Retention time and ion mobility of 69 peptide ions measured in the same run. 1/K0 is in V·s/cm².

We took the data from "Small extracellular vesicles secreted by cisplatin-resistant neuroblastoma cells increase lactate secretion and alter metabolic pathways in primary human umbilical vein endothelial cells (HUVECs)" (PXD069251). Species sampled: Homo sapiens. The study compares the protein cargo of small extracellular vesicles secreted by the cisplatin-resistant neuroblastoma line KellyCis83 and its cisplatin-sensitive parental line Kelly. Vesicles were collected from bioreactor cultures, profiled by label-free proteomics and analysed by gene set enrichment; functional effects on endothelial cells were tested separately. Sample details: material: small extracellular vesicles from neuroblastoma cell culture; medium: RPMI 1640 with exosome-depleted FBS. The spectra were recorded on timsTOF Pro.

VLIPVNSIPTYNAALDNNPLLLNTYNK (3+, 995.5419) RT 54.4 min; 1/K0 = 1.050
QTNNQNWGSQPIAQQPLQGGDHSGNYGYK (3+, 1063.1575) RT 25.9 min; 1/K0 = 1.003
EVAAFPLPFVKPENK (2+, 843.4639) RT 41.1 min; 1/K0 = 1.047
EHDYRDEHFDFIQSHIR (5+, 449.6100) RT 24.9 min; 1/K0 = 0.774
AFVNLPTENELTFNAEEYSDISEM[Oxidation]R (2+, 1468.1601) RT 48.7 min; 1/K0 = 1.355
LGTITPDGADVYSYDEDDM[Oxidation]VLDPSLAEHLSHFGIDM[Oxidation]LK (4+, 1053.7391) RT 51.1 min; 1/K0 = 1.120
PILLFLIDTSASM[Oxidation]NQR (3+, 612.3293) RT 53.6 min; 1/K0 = 0.923
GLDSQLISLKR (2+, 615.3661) RT 27.1 min; 1/K0 = 0.944
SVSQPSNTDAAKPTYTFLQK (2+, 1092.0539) RT 24.6 min; 1/K0 = 1.194
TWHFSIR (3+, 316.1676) RT 25.5 min; 1/K0 = 0.689
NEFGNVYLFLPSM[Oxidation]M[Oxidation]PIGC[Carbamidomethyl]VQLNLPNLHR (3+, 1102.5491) RT 54.5 min; 1/K0 = 1.069
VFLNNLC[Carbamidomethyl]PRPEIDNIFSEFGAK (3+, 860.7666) RT 51.9 min; 1/K0 = 0.965
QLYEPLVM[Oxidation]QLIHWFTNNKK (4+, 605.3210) RT 57.7 min; 1/K0 = 0.848
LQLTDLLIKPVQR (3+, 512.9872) RT 42.7 min; 1/K0 = 0.836
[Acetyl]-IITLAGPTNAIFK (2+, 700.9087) RT 55.3 min; 1/K0 = 0.983
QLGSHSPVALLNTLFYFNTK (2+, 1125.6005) RT 55.0 min; 1/K0 = 1.250
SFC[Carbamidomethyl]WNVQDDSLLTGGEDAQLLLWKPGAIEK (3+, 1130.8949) RT 54.9 min; 1/K0 = 1.238
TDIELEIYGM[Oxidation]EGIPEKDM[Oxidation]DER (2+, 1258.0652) RT 34.7 min; 1/K0 = 1.312
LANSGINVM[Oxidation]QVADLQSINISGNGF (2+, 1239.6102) RT 52.6 min; 1/K0 = 1.294
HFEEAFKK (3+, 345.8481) RT 10.2 min; 1/K0 = 0.686
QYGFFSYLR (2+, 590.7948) RT 42.4 min; 1/K0 = 0.921
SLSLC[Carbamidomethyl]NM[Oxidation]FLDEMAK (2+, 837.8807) RT 44.2 min; 1/K0 = 1.064
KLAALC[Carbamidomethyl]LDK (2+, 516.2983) RT 19.3 min; 1/K0 = 0.849
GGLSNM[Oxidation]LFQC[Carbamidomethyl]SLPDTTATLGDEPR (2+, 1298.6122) RT 43.4 min; 1/K0 = 1.278
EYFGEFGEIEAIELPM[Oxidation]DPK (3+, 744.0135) RT 50.5 min; 1/K0 = 1.001
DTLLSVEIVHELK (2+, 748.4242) RT 42.1 min; 1/K0 = 1.090
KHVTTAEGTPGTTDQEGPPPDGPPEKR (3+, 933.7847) RT 11.2 min; 1/K0 = 1.037
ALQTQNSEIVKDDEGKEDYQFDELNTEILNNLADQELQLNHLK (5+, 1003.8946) RT 51.1 min; 1/K0 = 1.138
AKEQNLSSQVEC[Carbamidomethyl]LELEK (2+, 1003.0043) RT 27.8 min; 1/K0 = 1.157
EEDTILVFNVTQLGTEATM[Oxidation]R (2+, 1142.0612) RT 50.6 min; 1/K0 = 1.252
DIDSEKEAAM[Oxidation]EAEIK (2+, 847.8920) RT 20.3 min; 1/K0 = 1.123
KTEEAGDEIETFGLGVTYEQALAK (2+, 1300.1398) RT 42.9 min; 1/K0 = 1.296
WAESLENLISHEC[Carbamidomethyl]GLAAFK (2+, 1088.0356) RT 48.5 min; 1/K0 = 1.285
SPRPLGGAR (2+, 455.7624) RT 15.4 min; 1/K0 = 0.791
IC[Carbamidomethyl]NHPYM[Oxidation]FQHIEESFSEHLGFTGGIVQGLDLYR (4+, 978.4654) RT 49.1 min; 1/K0 = 1.163
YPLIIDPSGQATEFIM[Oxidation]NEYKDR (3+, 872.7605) RT 46.3 min; 1/K0 = 1.064
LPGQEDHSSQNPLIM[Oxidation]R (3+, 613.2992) RT 19.9 min; 1/K0 = 0.823
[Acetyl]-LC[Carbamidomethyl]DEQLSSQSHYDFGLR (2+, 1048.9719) RT 35.6 min; 1/K0 = 1.198
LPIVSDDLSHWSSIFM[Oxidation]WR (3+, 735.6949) RT 56.6 min; 1/K0 = 0.889
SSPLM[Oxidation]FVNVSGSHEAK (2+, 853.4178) RT 27.2 min; 1/K0 = 1.111
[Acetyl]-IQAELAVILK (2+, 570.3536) RT 52.1 min; 1/K0 = 0.908
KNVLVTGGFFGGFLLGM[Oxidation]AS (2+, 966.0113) RT 56.9 min; 1/K0 = 1.165
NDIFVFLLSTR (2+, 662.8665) RT 55.1 min; 1/K0 = 0.952
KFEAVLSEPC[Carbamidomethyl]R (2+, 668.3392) RT 20.4 min; 1/K0 = 0.956
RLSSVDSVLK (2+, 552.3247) RT 18.9 min; 1/K0 = 0.892
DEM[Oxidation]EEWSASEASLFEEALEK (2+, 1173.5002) RT 51.7 min; 1/K0 = 1.187
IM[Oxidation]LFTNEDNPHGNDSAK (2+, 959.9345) RT 21.4 min; 1/K0 = 1.127
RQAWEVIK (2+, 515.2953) RT 19.3 min; 1/K0 = 0.850
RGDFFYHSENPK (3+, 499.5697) RT 13.8 min; 1/K0 = 0.822
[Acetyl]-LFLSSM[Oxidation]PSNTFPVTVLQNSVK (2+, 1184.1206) RT 47.7 min; 1/K0 = 1.268
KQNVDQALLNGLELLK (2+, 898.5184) RT 46.0 min; 1/K0 = 1.135
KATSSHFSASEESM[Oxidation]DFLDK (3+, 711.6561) RT 20.7 min; 1/K0 = 0.882
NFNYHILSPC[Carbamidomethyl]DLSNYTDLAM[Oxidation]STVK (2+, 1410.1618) RT 46.4 min; 1/K0 = 1.367
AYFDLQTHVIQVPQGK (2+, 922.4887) RT 35.2 min; 1/K0 = 1.180
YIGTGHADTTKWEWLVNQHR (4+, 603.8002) RT 29.3 min; 1/K0 = 0.853
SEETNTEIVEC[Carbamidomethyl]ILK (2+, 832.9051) RT 39.4 min; 1/K0 = 1.053
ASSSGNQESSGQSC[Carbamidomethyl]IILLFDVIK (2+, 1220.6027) RT 57.1 min; 1/K0 = 1.266
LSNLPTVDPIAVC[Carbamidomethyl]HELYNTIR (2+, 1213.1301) RT 48.4 min; 1/K0 = 1.294
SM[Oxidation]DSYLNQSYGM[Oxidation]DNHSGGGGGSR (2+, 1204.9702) RT 15.5 min; 1/K0 = 1.185
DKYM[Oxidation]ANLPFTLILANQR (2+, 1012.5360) RT 47.2 min; 1/K0 = 1.176
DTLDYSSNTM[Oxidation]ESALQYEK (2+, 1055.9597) RT 28.2 min; 1/K0 = 1.165
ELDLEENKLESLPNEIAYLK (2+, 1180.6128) RT 46.2 min; 1/K0 = 1.299
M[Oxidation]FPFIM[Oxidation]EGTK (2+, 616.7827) RT 34.0 min; 1/K0 = 0.912
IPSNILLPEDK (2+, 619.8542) RT 32.9 min; 1/K0 = 0.930
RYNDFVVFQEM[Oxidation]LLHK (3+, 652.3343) RT 37.4 min; 1/K0 = 0.914
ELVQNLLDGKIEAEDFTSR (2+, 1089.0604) RT 43.7 min; 1/K0 = 1.225
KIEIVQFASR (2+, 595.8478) RT 25.6 min; 1/K0 = 0.901
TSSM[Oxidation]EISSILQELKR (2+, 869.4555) RT 39.4 min; 1/K0 = 1.144
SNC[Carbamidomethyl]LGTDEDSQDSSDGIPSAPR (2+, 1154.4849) RT 23.6 min; 1/K0 = 1.180